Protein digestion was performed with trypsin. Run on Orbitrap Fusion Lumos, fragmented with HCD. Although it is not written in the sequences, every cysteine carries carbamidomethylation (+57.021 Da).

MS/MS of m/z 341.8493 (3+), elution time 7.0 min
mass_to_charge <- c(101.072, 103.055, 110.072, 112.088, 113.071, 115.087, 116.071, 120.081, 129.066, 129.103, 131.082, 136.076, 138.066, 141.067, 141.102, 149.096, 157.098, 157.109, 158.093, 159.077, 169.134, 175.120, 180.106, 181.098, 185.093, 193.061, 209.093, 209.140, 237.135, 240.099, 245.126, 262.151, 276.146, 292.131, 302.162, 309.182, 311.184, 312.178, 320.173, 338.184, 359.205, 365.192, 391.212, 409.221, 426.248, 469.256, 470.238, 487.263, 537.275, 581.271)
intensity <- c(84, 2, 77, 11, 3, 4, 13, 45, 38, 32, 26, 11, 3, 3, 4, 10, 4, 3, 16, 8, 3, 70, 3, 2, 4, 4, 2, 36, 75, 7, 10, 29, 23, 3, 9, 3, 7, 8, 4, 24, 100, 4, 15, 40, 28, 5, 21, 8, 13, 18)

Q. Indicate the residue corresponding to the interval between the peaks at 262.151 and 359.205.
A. A difference of 97.054 is observed; it matches proline (P), residue mass 97.053.

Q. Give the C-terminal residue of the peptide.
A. Arginine (R)

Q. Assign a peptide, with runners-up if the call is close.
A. HVTAQQPSR
Est. probability: 0.99
Other contenders: n/a

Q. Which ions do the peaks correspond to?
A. 101.072 -> imm(Q) | 110.072 -> imm(H) | 112.088 -> imm(R-17) | 157.098 -> internal-PS-28 | 157.109 -> y1-18 | 158.093 -> y1-17 | 175.120 -> y1 | 180.106 -> y3^2 | 185.093 -> internal-PS | 209.140 -> a2 | 237.135 -> b2 | 245.126 -> y2-17 | 262.151 -> y2 | 320.173 -> b3-18 | 338.184 -> b3 | 359.205 -> y3 | 391.212 -> b4-18 | 409.221 -> b4 | 469.256 -> y4-18 | 470.238 -> y4-17 | 487.263 -> y4 | 537.275 -> b5

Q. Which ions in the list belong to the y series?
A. y1, y2, y3 and y4.